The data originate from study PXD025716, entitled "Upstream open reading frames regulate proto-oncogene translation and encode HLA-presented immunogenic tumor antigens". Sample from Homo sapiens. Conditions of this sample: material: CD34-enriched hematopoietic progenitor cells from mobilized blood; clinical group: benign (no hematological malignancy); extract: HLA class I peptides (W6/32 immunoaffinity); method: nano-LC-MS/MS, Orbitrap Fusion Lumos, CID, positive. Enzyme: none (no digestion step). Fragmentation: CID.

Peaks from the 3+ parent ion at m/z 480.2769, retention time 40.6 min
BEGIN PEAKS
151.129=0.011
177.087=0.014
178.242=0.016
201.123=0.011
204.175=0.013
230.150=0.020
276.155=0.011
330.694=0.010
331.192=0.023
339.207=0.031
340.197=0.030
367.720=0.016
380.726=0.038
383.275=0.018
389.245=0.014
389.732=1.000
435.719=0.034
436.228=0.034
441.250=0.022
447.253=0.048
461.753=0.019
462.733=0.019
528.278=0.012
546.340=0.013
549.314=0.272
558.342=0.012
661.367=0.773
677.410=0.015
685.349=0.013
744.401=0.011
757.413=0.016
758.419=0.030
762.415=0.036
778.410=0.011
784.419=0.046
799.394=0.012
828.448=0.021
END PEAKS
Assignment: RLIYDTKGRFAV
How sure: 90%
Other possibilities: n/a
Modifications: none | Precursor mass error: -0.3 ppm | Share of listed intensity explained: 82% | Source protein: Small ribosomal subunit protein eS4, X isoform (RPS4X, P62701) | Residues: 100-111 | Organism: Homo sapiens | Stretches of unproven order: R1-I3, G8-V12
Fragment assignments: 230.150 -> int. TK; 330.694 -> y(6)-NH3++; 339.207 -> y(6)++; 380.726 -> y(7)-H2O++; 383.275 -> b(3)+; 389.732 -> y(7)++; 546.340 -> b(4)+; 549.314 -> y(5)+; 661.367 -> b(5)+; 677.410 -> y(6)+; 744.401 -> b(6)-H2O+; 762.415 -> b(6)+